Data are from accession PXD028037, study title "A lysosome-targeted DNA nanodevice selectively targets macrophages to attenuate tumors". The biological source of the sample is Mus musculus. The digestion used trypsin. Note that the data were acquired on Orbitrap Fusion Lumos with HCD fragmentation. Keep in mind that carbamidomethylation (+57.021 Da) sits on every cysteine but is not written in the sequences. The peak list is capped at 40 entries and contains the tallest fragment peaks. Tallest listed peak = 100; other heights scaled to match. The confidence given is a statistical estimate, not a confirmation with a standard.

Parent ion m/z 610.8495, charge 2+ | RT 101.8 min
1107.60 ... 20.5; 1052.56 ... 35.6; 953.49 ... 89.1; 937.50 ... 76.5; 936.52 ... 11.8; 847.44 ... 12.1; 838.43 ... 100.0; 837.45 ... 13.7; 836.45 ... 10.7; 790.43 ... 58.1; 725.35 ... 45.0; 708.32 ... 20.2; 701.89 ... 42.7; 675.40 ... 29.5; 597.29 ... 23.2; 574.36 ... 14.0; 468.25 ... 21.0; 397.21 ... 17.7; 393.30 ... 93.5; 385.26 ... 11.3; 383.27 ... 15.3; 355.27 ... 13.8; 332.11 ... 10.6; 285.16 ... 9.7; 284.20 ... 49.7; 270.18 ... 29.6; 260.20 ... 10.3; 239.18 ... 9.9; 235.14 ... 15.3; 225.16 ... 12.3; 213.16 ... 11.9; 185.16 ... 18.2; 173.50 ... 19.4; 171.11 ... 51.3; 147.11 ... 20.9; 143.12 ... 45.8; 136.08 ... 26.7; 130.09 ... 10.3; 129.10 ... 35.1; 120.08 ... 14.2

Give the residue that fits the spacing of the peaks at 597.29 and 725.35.
The spacing comes out at 128.06. That corresponds to glutamine (Q), residue mass 128.06.

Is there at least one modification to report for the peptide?
None to report.

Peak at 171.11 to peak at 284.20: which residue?
With a residue mass of 113.08, leucine or isoleucine (L/I) matches the gap of 113.09.

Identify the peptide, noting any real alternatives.
LGIVLQEASYK
How sure: near certain

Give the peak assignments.
147.11 y1 +K, 397.21 y3 +SY, 468.25 y4 +A, 597.29 y5 +E, 725.35 y6 +Q, 838.43 y7 +L, 937.50 y8 +V, 1107.60 y10 +GI, 171.11 b2 +LG, 284.20 b3 +I, 383.27 b4 +V, 129.10 y1-H2O, 130.09 y1-NH3, 708.32 y6-NH3, 143.12 a2, 355.27 a4, 185.16 IV-CO internal, 213.16 IV internal, 270.18 GIV internal, 136.08 immonium Y

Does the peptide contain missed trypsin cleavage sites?
The peptide contains none.

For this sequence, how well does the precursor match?
Against the calculated m/z of 610.8479, the error is +2.6 ppm.

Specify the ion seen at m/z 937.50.
For m/z 937.50, the assignment is y8: the last 8 residues (VLQEASYK), charge 1+.